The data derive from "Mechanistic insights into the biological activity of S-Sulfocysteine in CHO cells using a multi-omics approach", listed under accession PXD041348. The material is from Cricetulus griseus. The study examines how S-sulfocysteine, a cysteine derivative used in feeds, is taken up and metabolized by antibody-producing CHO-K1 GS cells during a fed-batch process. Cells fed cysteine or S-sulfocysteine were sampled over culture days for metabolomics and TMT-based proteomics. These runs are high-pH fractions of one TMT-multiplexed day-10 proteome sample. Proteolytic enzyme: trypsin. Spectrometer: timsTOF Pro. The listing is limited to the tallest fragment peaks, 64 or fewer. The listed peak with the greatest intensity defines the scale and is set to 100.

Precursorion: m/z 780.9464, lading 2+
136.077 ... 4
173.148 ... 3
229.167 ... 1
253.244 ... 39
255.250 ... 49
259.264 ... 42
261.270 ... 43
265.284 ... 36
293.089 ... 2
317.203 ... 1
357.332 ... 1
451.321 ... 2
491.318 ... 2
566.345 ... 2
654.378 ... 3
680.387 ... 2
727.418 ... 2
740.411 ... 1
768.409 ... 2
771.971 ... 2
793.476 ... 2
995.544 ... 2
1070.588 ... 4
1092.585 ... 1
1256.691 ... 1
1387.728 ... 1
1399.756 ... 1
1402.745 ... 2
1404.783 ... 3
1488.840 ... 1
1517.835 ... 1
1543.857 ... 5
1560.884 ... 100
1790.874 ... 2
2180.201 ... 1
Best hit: [TMTpro]-SVYNLNDK[TMTpro] - 0.90
PTMs: a TMTpro tag on the N-terminus and a TMTpro tag on K8
Elemental formula: C57[13C]14H115N13[15N]4O21
Precursor mass error: -1.4 ppm
Cleavages seen: 6 of 7
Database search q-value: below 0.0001
Source protein: DNA ligase (Lig3, G3GTU1)
Position in protein: 319-326
Precursor neutral mass: 1559.878 Da
Residues the ladder does not order: S1-V2
Peaks accounted for: 1560.884 (parent) | 1070.588 (y6) | 136.077 (immonium Y) | 654.378 (b3) | 768.409 (b4) | 793.476 (y4) | 451.321 (y1) | 680.387 (y3) | 491.318 (b2) | 566.345 (y2) | 995.544 (b6) | 1092.585 (b7-H2O)